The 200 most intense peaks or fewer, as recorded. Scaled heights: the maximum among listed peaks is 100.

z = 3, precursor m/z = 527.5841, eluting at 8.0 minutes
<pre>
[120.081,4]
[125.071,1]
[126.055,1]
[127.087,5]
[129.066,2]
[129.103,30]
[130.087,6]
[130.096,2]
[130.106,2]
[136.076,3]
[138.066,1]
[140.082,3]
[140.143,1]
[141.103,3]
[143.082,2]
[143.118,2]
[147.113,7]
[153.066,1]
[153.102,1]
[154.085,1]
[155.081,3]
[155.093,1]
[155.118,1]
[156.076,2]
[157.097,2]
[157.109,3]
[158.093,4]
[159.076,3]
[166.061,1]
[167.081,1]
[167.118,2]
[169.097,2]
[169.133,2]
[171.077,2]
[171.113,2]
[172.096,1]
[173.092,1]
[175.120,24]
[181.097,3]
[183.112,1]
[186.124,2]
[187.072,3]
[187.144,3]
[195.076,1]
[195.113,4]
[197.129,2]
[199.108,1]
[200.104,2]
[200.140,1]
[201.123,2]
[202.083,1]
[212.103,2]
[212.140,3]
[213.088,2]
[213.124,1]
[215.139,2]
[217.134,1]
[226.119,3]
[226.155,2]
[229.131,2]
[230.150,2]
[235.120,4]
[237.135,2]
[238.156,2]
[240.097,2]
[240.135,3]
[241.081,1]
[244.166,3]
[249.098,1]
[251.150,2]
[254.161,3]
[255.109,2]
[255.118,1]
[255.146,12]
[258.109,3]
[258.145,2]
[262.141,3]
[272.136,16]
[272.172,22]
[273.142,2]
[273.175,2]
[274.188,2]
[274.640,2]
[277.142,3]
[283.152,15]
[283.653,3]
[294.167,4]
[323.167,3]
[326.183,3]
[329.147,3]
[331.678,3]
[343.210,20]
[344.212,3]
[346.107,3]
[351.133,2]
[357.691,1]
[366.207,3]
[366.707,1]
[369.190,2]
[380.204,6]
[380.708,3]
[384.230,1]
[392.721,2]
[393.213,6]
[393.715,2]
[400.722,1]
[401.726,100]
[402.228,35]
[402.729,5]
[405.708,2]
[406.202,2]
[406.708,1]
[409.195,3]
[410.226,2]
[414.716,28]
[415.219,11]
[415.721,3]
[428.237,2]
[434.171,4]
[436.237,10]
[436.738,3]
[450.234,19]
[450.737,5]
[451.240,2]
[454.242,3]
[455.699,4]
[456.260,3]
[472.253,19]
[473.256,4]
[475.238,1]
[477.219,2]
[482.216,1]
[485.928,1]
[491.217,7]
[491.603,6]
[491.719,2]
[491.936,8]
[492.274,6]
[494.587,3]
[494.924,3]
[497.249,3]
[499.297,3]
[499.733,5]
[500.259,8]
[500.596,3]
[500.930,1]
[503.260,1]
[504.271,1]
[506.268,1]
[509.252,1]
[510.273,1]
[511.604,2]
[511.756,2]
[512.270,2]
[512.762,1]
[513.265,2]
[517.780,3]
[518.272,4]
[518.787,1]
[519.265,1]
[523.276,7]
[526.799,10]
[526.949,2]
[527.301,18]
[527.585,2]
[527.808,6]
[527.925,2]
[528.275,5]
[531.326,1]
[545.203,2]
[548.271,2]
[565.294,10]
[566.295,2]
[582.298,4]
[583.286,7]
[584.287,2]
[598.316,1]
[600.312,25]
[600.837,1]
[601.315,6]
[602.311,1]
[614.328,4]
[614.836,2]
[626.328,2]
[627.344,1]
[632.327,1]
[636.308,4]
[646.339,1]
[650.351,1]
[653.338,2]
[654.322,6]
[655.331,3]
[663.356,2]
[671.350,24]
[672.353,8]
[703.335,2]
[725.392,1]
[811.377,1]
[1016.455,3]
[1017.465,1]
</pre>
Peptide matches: {"RDHRPPC[Trioxidation]AQEAPR": "90%"}
Modifications: trioxidation on C7; Monoisotopic mass: 1579.7274 Da; Mass error: +2.0 ppm; Bonds covered: 11 of 12; Protein match: Sequestosome-1 (SQSTM1, Q13501); Residues: 107-119; Species: Homo sapiens; Measured neutral mass: 1579.730 Da; Residues the ladder does not order: R1-D2
Matched peaks: y_1-H2O 157.11, y_1-NH3 158.09, y_1 175.12, y_2-H2O 254.16, b_2-NH3 255.11, y_2-NH3 255.15, b_2 272.14, y_2 272.17, b_2 isotope 273.14, y_2 isotope 273.18, b_4-NH3^2+ 274.64, b_4^2+ 283.15, b_4^2+ isotope 283.65, b_5-NH3^2+ 323.17, y_3-NH3 326.18, internal AQE 329.15, b_5^2+ 331.68, y_3 343.21, y_3 isotope 344.21, internal PPC[Trioxidation] 346.11, b_6^2+ 380.20, b_6^2+ isotope 380.71, b_3 409.20, y_4-H2O 454.24, b_7^2+ 455.70, y_4 472.25, y_4 isotope 473.26, b_8-H2O^2+ 482.22, b_8^2+ 491.22, b_8^2+ isotope 491.72, parent^3+ 527.59, internal PPC[Trioxidation]AQ 545.20, b_4-NH3 548.27, b_4 565.29, b_4 isotope 566.30, y_5-H2O 582.30, y_5-NH3 583.29, y_5-NH3 isotope 584.29, y_5 600.31, y_5 isotope 601.32, y_6-H2O 653.34, y_6-NH3 654.32, y_6-NH3 isotope 655.33, y_6 671.35, y_6 isotope 672.35, y_9 1016.46, y_9 isotope 1017.47

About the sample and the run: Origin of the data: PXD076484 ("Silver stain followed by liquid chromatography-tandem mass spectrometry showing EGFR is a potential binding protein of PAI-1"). Sample organism: Homo sapiens. Cleaved with trypsin. These are HCD spectra acquired on Q Exactive Plus.